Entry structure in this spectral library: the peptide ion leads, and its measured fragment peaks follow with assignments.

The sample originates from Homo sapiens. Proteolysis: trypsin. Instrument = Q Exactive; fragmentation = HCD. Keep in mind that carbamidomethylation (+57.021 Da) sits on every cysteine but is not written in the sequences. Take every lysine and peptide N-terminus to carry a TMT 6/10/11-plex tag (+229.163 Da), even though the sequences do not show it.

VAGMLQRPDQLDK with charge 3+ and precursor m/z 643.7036
120.081 17
136.076 7
173.149 7
175.119 7
176.160 6
186.153 3
188.159 4
227.102 9
230.170 100 cleaved tag
248.181 19
272.172 4
301.151 4
301.244 14 a(1)
329.238 14 b(1)
376.275 63 y(1)
395.247 8
400.275 16 b(2)
416.246 4
457.298 9 b(3)
491.303 11 y(2)
560.344 7 a(4)
561.357 22
587.334 3
588.338 26 b(4)
599.333 32 b(9)(2+)
604.389 10 y(3)
661.372 7
662.376 8
671.888 7
675.441 6
701.422 15 b(5)
715.421 7 y(4)-17
728.933 7
732.444 18 y(4)
741.444 3
755.424 7
757.429 8
764.448 3
765.414 6 y(11)(2+)
773.437 6
777.422 13 b(12)(2+)
786.423 7
800.938 8 y(12)(2+)
803.501 3
829.480 8 b(6)
850.468 6
854.492 3
872.501 3
877.475 3
878.983 6
885.991 13
886.411 3
886.488 33
886.561 3
887.491 36
906.474 10
944.524 15 y(6)
968.557 7 b(7)-17
1131.638 3
1396.694 4
1612.846 7
1614.841 7
1618.876 7
1620.864 7
Confidence: very strong

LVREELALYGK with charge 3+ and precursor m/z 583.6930
120.081 14
136.076 33 immonium Y
175.119 9
176.160 4
188.160 9
198.076 5
230.159 4
230.170 94 cleaved tag
248.181 53
275.171 4
276.169 10
299.715 6 b(3)(2+)
308.721 4
315.259 5 a(1)
325.713 4
343.255 19 b(1)
350.239 17
355.724 5 b(4)-17(2+)
364.237 6 b(4)(2+)
376.275 53 y(1)
400.276 5
414.761 29
428.758 46 b(5)(2+)
432.250 11
433.298 100 y(2)
439.233 4
442.322 20 b(2)
471.303 13
475.343 6
485.300 15 b(6)(2+)
506.822 24
513.360 11
520.323 4
520.818 43 b(7)(2+)
563.364 19
577.361 25 b(8)(2+)
581.395 16 b(3)-17
595.358 4
596.361 83 y(3)
644.894 4
657.401 10
696.407 9
709.445 25 y(4)
760.453 12
780.484 24 y(5)
787.964 5
795.973 22
796.476 69
810.471 4
810.971 5
839.482 51 b(5)-17
856.508 10 b(5)
893.566 11 y(6)
952.572 17 b(6)-17
969.591 4 b(6)
1012.636 13 a(7)
1023.603 21 b(7)-17
1040.628 18 b(7)
1125.721 19 a(8)
1153.717 16 b(8)
1288.779 5
1433.812 5
1434.809 22
1438.838 4
Confidence: very strong